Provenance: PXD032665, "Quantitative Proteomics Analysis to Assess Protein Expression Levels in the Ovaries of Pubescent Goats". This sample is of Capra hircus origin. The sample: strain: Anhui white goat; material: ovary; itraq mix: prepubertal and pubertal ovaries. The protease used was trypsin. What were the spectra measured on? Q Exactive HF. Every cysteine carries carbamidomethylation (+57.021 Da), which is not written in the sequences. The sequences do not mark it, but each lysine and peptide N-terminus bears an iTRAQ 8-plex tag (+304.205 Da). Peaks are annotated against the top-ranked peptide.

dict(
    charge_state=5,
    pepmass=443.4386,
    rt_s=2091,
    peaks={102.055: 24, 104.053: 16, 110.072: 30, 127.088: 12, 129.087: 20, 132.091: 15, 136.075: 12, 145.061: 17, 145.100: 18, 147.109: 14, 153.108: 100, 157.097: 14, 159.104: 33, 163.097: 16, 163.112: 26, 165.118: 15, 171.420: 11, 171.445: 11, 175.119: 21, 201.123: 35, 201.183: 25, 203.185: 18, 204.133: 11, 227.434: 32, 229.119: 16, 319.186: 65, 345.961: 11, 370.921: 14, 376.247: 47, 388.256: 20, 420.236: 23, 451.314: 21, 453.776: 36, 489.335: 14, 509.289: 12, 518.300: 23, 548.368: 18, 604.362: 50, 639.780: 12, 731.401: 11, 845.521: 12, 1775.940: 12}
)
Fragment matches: y1 = 451.314 | y2 = 548.368 | y4(2+) = 388.256 | y5(2+) = 453.776 | y6(2+) = 518.300 | b1 = 376.247 | b2 = 489.335 | b3 = 604.362 | y6-H2O(2+) = 509.289 | E immonium = 102.055 | M immonium = 104.053
Top hit: ALDISGSDDEMARPK [99%]
Monoisotopic mass: 2212.1619 Da
Matched intensity: 29%
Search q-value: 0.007
Measured neutral mass: 2212.157 Da